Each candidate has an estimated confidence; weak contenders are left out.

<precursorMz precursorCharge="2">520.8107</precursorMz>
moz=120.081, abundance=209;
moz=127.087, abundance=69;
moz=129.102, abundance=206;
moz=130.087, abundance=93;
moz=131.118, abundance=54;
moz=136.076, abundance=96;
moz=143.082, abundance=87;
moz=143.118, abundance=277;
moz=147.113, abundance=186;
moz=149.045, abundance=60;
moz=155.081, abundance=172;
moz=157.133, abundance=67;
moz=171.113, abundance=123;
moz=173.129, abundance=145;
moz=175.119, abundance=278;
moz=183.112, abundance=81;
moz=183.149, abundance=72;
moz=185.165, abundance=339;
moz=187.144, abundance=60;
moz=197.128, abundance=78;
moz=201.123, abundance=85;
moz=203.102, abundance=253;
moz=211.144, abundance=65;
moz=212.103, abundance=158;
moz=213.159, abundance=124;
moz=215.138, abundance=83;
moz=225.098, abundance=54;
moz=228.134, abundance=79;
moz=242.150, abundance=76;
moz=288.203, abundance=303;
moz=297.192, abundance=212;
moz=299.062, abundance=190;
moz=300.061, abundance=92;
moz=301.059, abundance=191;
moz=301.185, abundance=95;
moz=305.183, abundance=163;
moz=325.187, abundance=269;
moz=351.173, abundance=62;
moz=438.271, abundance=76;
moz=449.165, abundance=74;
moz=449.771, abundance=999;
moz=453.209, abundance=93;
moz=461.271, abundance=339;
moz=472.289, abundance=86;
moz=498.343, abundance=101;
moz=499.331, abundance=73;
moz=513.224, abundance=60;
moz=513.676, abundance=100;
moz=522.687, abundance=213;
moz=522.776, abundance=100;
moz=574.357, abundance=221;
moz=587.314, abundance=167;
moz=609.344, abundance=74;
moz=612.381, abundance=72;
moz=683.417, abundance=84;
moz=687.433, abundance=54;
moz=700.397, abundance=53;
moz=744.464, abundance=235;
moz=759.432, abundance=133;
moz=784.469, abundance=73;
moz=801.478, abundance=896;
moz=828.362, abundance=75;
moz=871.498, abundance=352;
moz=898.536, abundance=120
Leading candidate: AAPGGLIGVGTK [0.99]
Modified residues: none; Calculated monoisotopic mass: 1039.6026 Da; Backbone bonds with an ion: 8 of 11; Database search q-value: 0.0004; Neutral mass: 1039.607 Da; Order not fixed by the main ion series: G8-V9, G10-T11
What each peak is:
129.102,y1-H2O
130.087,y1-NH3
143.082,b2
147.113,y1
212.103,int(PGG)
228.134,int(GGL)
305.183,y3
325.187,int(PGGL)
438.271,int(PGGLI)
449.771,y10(2+)
461.271,y5
574.357,y6
687.433,y7
744.464,y8
801.478,y9
898.536,y10

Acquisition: organism=Homo sapiens. Recorded for this sample: strain: HBMEC (human brain microvascular endothelial cells). Protease used: trypsin. Instrument used: Q Exactive HF. Fragmentation used: HCD.